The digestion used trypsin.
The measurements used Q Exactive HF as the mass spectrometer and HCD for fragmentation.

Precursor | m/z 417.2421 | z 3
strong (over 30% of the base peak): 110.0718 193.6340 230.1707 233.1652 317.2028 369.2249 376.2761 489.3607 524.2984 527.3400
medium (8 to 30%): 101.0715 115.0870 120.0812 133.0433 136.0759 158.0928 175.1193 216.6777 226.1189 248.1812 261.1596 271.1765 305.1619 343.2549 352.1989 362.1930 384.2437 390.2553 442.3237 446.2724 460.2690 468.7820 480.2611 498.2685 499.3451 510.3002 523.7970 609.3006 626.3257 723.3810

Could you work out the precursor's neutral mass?
Multiplying (m/z − 1.00728) by 3 gives a neutral mass of 1248.704 Da.

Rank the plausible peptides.
- (tmt)-SPLPQEPPR - 99%

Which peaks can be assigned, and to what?
101.07: immonium Q | 158.09: y1-NH3 | 175.12: y1 | 230.17: intact tag | 317.20: b1 | 352.20: y3-NH3 | 362.19: y6++ | 369.22: y3 | 480.26: y4-H2O | 498.27: y4 | 499.35: a3 | 527.34: b3 | 609.30: y5-NH3 | 626.33: y5 | 723.38: y6

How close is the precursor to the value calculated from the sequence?
Calculated m/z 417.2416 implies an error of +1.2 ppm.

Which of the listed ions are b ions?
b1 and b3.